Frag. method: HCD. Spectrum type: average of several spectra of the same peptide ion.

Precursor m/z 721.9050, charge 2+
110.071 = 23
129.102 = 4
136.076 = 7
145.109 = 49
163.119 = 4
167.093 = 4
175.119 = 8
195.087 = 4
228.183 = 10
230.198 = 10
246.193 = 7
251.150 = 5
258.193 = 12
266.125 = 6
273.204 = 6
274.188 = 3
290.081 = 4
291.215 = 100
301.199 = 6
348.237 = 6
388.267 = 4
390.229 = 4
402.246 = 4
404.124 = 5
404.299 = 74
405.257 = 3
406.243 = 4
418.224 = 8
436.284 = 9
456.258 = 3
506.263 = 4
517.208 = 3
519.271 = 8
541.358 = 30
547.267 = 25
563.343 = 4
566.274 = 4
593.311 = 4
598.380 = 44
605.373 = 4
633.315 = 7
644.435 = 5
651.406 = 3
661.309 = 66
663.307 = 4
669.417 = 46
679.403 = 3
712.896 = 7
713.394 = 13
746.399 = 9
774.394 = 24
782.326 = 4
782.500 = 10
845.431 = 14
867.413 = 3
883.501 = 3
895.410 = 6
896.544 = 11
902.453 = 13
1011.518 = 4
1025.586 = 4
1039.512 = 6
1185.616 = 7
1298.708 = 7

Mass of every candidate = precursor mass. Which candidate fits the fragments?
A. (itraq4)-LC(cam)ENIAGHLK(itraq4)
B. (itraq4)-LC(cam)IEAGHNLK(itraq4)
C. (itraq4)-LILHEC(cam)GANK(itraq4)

A ((itraq4)-LC(cam)ENIAGHLK(itraq4)). Totals of matched b and y ions: 18 for A, 8 for B and 5 for C.

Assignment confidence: 99%
Peaks accounted for:
291.215  y(1)
404.299  y(2)
541.358  y(3)
598.380  y(4)
669.417  y(5)
782.500  y(6)
896.544  y(7)
1025.586  y(8)
1185.616  y(9)
593.311  y(9)^2
258.193  b(1)
418.224  b(2)
547.267  b(3)
661.309  b(4)
774.394  b(5)
845.431  b(6)
902.453  b(7)
1039.512  b(8)
273.204  y(1)-H2O
274.188  y(1)-NH3
230.198  a(1)
390.229  a(2)
519.271  a(3)
633.315  a(4)
746.399  a(5)
1011.518  a(8)
712.896  precursor-H2O^2
713.394  precursor-NH3^2
167.093  int. GH-CO
195.087  int. GH
251.150  int. HL
266.125  int. AGH
290.081  int. C(cam)E
404.124  int. C(cam)EN
517.208  int. C(cam)ENI
110.071  imm H
145.109  cleaved tag